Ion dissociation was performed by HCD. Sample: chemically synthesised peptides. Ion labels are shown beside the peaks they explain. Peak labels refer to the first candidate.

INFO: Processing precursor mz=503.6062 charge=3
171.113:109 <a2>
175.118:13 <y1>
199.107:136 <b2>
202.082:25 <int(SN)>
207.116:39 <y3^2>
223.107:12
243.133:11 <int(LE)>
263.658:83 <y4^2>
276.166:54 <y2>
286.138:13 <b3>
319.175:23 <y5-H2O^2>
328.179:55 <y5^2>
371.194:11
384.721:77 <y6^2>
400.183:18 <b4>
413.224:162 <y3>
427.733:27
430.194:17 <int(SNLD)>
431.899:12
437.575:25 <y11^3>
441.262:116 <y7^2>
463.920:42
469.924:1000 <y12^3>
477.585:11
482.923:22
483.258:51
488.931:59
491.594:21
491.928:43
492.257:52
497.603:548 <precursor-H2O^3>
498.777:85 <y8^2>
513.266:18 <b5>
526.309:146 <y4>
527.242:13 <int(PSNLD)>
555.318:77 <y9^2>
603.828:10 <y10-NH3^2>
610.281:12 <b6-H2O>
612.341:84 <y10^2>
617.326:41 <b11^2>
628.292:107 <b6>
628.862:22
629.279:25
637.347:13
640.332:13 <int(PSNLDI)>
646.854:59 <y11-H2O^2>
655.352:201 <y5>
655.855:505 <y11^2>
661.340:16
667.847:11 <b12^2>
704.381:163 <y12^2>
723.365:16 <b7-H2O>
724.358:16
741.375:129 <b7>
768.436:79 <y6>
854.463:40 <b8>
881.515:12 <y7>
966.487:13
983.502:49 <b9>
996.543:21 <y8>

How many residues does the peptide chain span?
A total of 13 residues.

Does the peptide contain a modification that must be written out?
No.

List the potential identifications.
TPSNLDILELHTR
Probability: 99%
Other candidates: -